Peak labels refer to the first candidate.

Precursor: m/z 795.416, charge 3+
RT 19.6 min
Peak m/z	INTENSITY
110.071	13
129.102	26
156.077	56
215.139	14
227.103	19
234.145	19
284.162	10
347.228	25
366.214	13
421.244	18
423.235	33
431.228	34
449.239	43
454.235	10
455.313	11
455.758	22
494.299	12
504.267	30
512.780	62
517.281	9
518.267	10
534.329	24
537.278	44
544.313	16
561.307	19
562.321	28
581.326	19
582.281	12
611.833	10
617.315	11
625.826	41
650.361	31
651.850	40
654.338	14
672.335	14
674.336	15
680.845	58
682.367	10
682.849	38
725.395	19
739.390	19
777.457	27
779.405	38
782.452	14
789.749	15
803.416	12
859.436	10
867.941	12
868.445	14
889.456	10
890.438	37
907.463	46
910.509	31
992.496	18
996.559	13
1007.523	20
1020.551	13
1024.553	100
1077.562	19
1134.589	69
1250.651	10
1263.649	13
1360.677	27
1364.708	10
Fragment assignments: 1024.55 (b9) | 1134.59 (y11) | 512.78 (b9^2+) | 680.85 (y13^2+) | 156.08 (y1) | 907.46 (y8) | 537.28 (y5) | 625.83 (b11^2+) | 779.41 (y7) | 682.85 (b13^2+) | 890.44 (y8-NH3) | 423.24 (y4) | 910.51 (b8) | 650.36 (y6) | 504.27 (b9-NH3^2+) | 1360.68 (y13) | 455.76 (b8^2+) | 1007.52 (b9-NH3) | 561.31 (b10^2+) | 739.39 (b14^2+) | 227.10 (internal PE) | 1077.56 (y10) | 674.34 (b13-NH3^2+) | 654.34 (b12^2+) | 672.34 (y13-NH3^2+) | 782.45 (b7) | 868.45 (b16^2+ isotope) | 1020.55 (y9) | 366.21 (y3) | 996.56 (a9) | 110.07 (H immonium) | 803.42 (b15^2+) | 867.94 (b16^2+) | 617.32 (b11-NH3^2+) | 455.31 (b4) | 1250.65 (b11) | 889.46 (y8-H2O) | 454.24 (y8^2+) | 859.44 (b16-NH3^2+)
Assignment: KAVRPTEQNPEGGIQEINGPIH, 99%
Modifications: none
Calculated mass: 2383.2244 Da
Explained intensity: 69%
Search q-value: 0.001
From protein: Large ribosomal subunit protein uL24 (rplX, B2UQM2)
Position in protein: 46-67

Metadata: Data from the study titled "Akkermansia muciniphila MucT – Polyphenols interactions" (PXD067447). The sample derives from Akkermansia muciniphila ATCC BAA-835. Experimental condition: strain: MucT (ATCC BAA-835); material: cells; medium: basal medium; treatment: vehicle control; time: 12 h. Proteins were subjected to digestion with trypsin. Instrument: Orbitrap Exploris 480, HCD.